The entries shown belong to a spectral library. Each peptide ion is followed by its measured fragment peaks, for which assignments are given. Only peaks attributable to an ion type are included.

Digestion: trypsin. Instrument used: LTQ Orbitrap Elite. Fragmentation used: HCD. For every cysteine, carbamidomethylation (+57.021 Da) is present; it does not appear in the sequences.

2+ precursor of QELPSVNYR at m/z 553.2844
735.377; 100% = y6
544.278; 36% = p-H2O^2
368.192; 31% = y6^2
848.462; 25% = y7
258.107; 21% = b2
240.097; 20% = b2-H2O
638.324; 14% = y5
136.075; 13% = imm(Y)
371.192; 11% = b3
353.181; 10% = b3-H2O
230.112; 8% = a2
175.117; 6% = y1
977.487; 5% = y8
551.294; 5% = y4
452.223; 5% = y3
241.080; 5% = b2-NH3
718.352; 4% = y6-NH3
354.170; 3% = b3-NH3
424.734; 3% = y7^2
185.091; 3% = internal PS
Conf.: 99%

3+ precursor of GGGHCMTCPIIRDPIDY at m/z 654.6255
136.076; 100% = imm(Y)
297.107; 47% = y2
182.081; 47% = y1
890.903; 36% = b16^2
728.311; 33% = b13^2
1101.593; 32% = y9
776.839; 29% = b14^2
833.392; 26% = b15^2
861.279; 23% = b8
469.158; 14% = b5
701.242; 14% = b7
309.128; 11% = b4
683.240; 11% = b7-H2O
600.198; 11% = b6
281.134; 11% = a4
279.097; 10% = y2-H2O
648.634; 8% = p-H2O^3
Conf.: 99%

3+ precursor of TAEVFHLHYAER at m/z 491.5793
145.097; 100% = a2
788.405; 64% = y6
675.320; 61% = y5
650.825; 59% = y10^2
463.234; 52% = y7^2
173.092; 47% = b2
536.772; 45% = y8^2
686.343; 40% = y11^2
641.818; 33% = y10-H2O^2
538.262; 29% = y4
586.303; 29% = y9^2
925.458; 26% = y7
175.118; 24% = y1
120.080; 19% = imm(F)
1072.526; 15% = y8
136.074; 14% = imm(Y)
384.200; 11% = internal VFH
302.135; 9% = b3
300.154; 7% = internal AEV
Conf.: 99%